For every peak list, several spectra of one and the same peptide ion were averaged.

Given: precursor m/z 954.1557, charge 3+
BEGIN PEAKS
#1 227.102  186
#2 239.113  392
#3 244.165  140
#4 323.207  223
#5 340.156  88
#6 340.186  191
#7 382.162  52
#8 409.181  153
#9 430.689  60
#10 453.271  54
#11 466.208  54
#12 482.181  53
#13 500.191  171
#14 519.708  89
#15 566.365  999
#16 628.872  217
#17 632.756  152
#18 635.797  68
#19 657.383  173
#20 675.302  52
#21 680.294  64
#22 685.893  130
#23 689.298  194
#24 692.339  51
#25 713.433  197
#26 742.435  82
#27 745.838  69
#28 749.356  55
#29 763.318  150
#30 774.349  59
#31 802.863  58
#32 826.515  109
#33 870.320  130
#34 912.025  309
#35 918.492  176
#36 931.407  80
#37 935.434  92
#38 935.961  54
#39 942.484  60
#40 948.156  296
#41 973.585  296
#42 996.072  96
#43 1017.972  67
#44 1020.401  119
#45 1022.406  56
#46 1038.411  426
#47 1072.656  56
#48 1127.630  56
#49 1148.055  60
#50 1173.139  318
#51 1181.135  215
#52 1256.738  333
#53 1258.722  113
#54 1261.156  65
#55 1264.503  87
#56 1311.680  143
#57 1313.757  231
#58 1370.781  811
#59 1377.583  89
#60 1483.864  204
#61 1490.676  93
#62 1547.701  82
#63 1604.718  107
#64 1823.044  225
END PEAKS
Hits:
  THTC[+57.0215]PP[+15.9949]C[+57.0215]PAPELLGGPSVFLFPPKPK (50%)
  THTC[+57.0215]P[+15.9949]PC[+57.0215]PAPELLGGPSVFLFPPKPK (50%)
Matched peaks (first sequence): y5 (566.365), y13 (1370.781), b9 (1038.411), b2 (239.113), y11 (1256.738), y17++ (912.025), precursor-H2O+++ (948.156), y8 (973.585), y12 (1313.757), y17 (1823.044), int PPK (323.207), y11++ (628.872), y22++ (1181.135), y14 (1483.864), y6 (713.433), b12++ (689.298), int PEL (340.186), int PE (227.102), y12++ (657.383), b4 (500.191), b11++ (632.756), y24++ (1311.680), y2 (244.165), y13++ (685.893), b7 (870.320), b9-H2O (1020.401), y7 (826.515), b15 (1604.718), y19++ (996.072), b13 (1490.676), b18-H2O++ (935.434), b12 (1377.583), b9++ (519.708), b11 (1264.503), y14++ (742.435), b14 (1547.701), b13++ (745.838), b19++ (1017.972), y23++ (1261.156), b12-H2O++ (680.294), b21++ (1148.055), b14++ (774.349), b15++ (802.863), y9 (1072.656), int PELL (453.271), b4-H2O (482.181)

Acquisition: Fragmentation | HCD.